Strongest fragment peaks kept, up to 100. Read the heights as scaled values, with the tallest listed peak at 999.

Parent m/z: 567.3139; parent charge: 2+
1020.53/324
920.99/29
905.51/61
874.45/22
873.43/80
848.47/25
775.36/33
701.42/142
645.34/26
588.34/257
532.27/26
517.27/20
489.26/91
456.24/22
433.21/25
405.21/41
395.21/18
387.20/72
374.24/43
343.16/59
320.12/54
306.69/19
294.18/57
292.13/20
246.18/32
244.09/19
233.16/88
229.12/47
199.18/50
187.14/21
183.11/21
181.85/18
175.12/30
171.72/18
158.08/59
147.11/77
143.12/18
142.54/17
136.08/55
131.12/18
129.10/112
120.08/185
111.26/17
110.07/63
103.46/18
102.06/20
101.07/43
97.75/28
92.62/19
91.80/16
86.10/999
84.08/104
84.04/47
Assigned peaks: 84.04 is immonium Q-NH3, 84.08 is immonium K-NH3, 86.10 is immonium L/I, 101.07 is immonium Q, 120.08 is immonium F, 129.10 is y1-H2O, 147.11 is y1, 229.12 is b2, 244.09 is DQ internal, 246.18 is y2, 320.12 is N[+0.9840]GF internal, 343.16 is VDQ internal, 374.24 is y3, 405.21 is a4, 433.21 is b4, 489.26 is y4, 588.34 is y5, 701.42 is y6, 848.47 is y7, 905.51 is y8, 1020.53 is y9
Peptide: LN[+0.9840]GFLVDQVK (low, 50%); else IN[+0.9840]GFLVDQVK (low, 50%)
Mass alone cannot separate the I and L versions.

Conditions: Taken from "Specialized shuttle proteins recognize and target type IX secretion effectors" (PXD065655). The sample analysed here came from Flavobacterium johnsoniae. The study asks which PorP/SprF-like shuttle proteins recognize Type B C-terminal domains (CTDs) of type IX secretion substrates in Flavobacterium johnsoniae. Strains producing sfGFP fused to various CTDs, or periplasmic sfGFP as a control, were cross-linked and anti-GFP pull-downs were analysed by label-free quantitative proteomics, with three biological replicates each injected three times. The sample: strain: CJ1827 (streptomycin-resistant derivative of ATCC 17061); material: cell lysate; medium: Casitone Yeast Extract (CYE); extract: anti-GFP co-immunoprecipitation after DSSO cross-linking. Proteins were digested with trypsin. Note that the instrument was Q Exactive Plus. Processing: isotope clusters collapsed and converted to charge 1; other peaks left as measured.